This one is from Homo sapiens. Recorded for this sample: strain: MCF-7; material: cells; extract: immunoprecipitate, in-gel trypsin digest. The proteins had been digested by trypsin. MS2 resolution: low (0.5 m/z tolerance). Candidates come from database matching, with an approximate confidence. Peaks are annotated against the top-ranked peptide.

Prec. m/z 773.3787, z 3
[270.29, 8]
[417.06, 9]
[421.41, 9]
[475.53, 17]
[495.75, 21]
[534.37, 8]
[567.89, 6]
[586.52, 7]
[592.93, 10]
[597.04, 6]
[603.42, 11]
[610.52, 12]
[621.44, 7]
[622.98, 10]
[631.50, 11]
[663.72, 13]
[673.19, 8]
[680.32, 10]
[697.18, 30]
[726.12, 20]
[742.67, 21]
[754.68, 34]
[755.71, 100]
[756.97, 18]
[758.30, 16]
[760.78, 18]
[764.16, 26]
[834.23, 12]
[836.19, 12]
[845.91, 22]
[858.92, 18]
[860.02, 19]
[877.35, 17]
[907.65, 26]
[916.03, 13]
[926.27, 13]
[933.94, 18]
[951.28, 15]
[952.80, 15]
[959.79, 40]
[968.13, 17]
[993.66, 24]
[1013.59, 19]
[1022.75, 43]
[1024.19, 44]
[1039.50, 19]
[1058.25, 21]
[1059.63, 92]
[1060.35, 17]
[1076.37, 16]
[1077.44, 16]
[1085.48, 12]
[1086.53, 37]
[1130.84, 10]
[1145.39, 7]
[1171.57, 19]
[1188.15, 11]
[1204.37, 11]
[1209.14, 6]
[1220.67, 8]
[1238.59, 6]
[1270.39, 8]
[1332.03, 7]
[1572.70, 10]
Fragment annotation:
- y5+, 475.53
- y6+ +Q, 603.42
- y12++, 697.18
- y13++ +Q, 760.78
- y15++ +M[Oxidation]Y, 916.03
- y16++ +S, 959.79
- y17++ +E, 1024.19
- y18++ +A, 1059.63
- b8+, 926.27
- b9+ +I, 1039.50
- b17++, 1022.75
- b18++ +A, 1058.25
- b19++ +G, 1086.53
- y11-H2O++, 631.50
- b17-H2O++, 1013.59
Candidates, best first:
1) AEAESM[Oxidation]YQIKYE[Methyl]ELQSLAGK | 60%
2) AEAESM[Oxidation]YQIKYEE[Methyl]LQSLAGK | 15%
3) AEAESM[Oxidation]YQIK[Methyl]YEELQSLAGK | 10%